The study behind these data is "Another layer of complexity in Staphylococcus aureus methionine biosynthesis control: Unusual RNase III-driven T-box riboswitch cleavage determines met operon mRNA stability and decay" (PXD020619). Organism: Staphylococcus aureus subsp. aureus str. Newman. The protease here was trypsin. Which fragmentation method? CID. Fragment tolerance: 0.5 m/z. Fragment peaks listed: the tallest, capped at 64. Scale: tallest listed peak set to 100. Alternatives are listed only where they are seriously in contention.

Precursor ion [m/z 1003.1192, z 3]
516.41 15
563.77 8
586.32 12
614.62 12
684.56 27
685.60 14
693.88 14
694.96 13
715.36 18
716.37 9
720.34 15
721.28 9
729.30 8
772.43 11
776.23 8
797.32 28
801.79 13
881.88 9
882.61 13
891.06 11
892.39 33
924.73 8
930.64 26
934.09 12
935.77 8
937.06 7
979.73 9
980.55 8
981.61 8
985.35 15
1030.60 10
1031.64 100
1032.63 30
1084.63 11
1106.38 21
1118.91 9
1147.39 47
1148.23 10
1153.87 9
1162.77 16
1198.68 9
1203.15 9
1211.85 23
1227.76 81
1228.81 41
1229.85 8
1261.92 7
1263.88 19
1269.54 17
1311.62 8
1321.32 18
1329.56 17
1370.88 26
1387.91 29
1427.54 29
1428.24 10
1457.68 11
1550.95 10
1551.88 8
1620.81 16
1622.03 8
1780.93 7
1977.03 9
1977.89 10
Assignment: AFDHDEGPNTGGMGAYC(cam)PVPHISDDVLK(+8) (prob. 99%)
PTMs: carbamidomethylation on C17 and a heavy SILAC label on K28
Theoretical neutral mass: 3006.3368 Da
Intensity explained: 83%
Bonds covered: 20 of 27
Source protein: Phosphoribosylamine--glycine ligase (purD, P65895)
Observed mass: 3006.336 Da
Order not shown by the fragments: A1-D3, P8-T10, P18-V19, P20-H21, S23-D24
Interpreted peaks:
516.41,y9(2+)
586.32,b5
614.62,y11(2+)
684.56,y6
685.60,y6 isotope
693.88,b14(2+)
715.36,b6
716.37,b6 isotope
720.34,b15-18(2+)
729.30,b15(2+)
772.43,b7
776.23,y13(2+)
797.32,y7
881.88,b17-18(2+)
891.06,b17(2+)
892.39,y25(3+)
930.64,b18-18(2+) or y26(3+)
934.09,y17(2+)
1031.64,y9
1032.63,y9 isotope
1084.63,b10
1106.38,b21(2+)
1118.91,y21(2+)
1147.39,y22(2+)
1162.77,b22(2+)
1198.68,b12
1211.85,y23(2+)
1227.76,y11
1228.81,y11 isotope
1263.88,b24(2+)
1269.54,y24(2+)
1311.62,b13-18
1321.32,b25(2+)
1329.56,b13
1370.88,b26(2+)
1387.91,y12
1427.54,b27(2+)
1457.68,b15
1550.95,y13
1551.88,y13 isotope
1620.81,b16
1780.93,b17
1977.03,b19
1977.89,b19 isotope